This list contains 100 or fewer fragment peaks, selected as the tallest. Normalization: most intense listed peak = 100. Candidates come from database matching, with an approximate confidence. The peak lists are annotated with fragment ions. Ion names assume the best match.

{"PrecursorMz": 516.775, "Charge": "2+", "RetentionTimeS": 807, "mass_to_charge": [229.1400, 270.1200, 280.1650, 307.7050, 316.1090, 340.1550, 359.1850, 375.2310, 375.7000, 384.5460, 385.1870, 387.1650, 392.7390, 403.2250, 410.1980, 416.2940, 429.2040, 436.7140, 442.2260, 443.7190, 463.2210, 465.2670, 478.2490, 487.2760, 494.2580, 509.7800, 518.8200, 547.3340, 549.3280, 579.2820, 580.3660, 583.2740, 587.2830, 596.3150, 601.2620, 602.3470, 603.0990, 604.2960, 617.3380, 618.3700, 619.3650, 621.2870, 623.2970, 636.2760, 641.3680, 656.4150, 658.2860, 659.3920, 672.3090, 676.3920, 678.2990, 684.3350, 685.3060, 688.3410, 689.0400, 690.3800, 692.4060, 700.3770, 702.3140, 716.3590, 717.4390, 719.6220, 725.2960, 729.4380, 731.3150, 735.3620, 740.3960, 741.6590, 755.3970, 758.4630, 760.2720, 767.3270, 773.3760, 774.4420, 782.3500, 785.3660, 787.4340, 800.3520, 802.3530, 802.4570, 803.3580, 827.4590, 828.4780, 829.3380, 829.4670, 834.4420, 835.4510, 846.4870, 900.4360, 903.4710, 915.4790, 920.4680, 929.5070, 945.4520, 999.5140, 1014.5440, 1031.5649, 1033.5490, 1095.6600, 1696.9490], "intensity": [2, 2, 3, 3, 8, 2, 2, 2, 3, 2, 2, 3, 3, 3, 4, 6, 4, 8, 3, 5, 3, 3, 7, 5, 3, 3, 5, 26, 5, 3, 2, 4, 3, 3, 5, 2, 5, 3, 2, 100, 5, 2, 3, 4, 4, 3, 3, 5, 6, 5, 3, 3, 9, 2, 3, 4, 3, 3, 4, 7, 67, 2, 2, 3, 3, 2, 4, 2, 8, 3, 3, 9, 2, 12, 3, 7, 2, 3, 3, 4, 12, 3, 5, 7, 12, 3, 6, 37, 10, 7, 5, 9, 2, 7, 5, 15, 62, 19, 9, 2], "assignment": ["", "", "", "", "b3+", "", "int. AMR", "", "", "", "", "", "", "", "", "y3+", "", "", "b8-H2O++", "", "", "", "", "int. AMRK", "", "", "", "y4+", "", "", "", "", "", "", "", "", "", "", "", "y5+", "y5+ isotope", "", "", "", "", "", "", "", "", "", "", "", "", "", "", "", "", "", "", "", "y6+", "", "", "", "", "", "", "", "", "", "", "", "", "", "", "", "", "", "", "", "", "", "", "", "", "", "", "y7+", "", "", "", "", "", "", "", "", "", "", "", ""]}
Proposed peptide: GEEVAMRKL
P(correct): 99%
Not ruled out: none in contention
Modified residues: none
Intensity explained: 36%
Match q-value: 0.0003
Source protein: Prelamin-A/C (LMNA, P02545)
Location: 535-543
Protein's organism: Homo sapiens
Measured neutral mass: 1031.535 Da
Residues whose order the peaks leave open: G1-E2, R7-L9

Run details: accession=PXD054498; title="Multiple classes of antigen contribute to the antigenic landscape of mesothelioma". Taxon: Homo sapiens. Experimental condition: material: pleural effusion cells; clinical group: epithelioid malignant pleural mesothelioma; extract: HLA class I peptides (W6/32 immunoprecipitation). No protease digestion was performed before the peptides were measured. Instrument used: Bruker Daltonics timsTOF series.